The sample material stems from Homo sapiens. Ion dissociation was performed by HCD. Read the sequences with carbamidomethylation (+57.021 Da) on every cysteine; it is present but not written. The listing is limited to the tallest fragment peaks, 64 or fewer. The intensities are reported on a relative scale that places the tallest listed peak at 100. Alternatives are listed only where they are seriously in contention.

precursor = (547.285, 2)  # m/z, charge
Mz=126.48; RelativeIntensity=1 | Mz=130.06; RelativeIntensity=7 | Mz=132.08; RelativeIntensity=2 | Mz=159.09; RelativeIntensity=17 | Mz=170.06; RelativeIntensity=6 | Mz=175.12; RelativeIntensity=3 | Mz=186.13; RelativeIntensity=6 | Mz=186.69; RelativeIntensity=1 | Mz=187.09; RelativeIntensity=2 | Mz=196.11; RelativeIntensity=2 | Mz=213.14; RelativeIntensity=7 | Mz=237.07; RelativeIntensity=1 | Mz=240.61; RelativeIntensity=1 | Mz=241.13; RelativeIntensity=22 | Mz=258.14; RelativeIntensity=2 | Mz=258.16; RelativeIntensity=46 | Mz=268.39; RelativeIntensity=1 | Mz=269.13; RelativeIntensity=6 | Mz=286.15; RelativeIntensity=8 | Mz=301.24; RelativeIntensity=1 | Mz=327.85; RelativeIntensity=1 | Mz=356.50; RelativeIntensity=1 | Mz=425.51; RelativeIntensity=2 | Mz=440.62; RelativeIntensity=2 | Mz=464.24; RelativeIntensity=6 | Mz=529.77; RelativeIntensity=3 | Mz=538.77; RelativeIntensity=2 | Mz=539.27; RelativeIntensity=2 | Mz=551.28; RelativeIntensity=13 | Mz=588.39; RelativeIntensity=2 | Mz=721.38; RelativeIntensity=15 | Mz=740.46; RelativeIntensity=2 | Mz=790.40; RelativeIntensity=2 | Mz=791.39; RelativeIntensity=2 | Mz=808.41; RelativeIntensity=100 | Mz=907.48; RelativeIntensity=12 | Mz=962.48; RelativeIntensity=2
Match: WVSGLSSTTR
Est. probability: 0.99
Mods: none
Formula: C47H76N14O16
Intensity explained: 73%
Order taken from the database: G4-L5, S7-T9
Fragment ions:
| m/z | ion |
|---|---|
| 159.09 | immonium W |
| 175.12 | y1 |
| 258.16 | a2 |
| 286.15 | b2 |
| 464.24 | y4 |
| 538.77 | parent-NH3²⁺ |
| 539.27 | parent-NH3²⁺ M+1 |
| 551.28 | y5 |
| 721.38 | y7 |
| 790.40 | y8-H2O |
| 791.39 | y8-NH3 |
| 808.41 | y8 |
| 907.48 | y9 |